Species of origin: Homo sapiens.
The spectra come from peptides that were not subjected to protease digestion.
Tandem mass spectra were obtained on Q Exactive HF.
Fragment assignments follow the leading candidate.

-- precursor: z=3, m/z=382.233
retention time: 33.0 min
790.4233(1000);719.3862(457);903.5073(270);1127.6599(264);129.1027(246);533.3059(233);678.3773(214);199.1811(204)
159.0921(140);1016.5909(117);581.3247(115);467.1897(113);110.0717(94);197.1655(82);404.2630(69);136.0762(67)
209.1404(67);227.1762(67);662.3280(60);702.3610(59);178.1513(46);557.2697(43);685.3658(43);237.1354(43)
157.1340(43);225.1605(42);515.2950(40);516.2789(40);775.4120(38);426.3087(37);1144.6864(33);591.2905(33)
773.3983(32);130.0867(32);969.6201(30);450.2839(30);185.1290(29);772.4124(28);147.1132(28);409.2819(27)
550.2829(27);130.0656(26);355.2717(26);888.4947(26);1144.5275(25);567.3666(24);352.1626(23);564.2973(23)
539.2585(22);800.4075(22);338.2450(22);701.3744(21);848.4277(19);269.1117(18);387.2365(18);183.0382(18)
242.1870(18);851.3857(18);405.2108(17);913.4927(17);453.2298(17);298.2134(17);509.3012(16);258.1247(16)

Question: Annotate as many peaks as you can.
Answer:
m/z 147.1132: y1
m/z 404.2630: y3
m/z 533.3059: y4
m/z 719.3862: y5
m/z 790.4233: y6
m/z 903.5073: y7
m/z 1016.5909: y8
m/z 242.1870: b2
m/z 355.2717: b3
m/z 426.3087: b4
m/z 129.1027: y1-H2O
m/z 130.0867: y1-NH3
m/z 387.2365: y3-NH3
m/z 515.2950: y4-H2O
m/z 516.2789: y4-NH3
m/z 701.3744: y5-H2O
m/z 702.3610: y5-NH3
m/z 772.4124: y6-H2O
m/z 773.3983: y6-NH3
m/z 225.1605: b2-NH3
m/z 338.2450: b3-NH3
m/z 409.2819: b4-NH3
m/z 1144.6864: prec
m/z 157.1340: int IA-CO
m/z 185.1290: int IA
m/z 199.1811: int LI-CO
m/z 227.1762: int LI
m/z 258.1247: int AW
m/z 298.2134: int LIA
m/z 159.0921: imm W

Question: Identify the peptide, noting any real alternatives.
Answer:
- KLIAWERTK | 99%

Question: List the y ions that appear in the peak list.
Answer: y1, y3, y4, y5, y6, y7 and y8.

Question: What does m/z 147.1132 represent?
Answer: m/z 147.1132 = y1; the last residue (K), charge 1+.

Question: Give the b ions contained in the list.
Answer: b2, b3 and b4.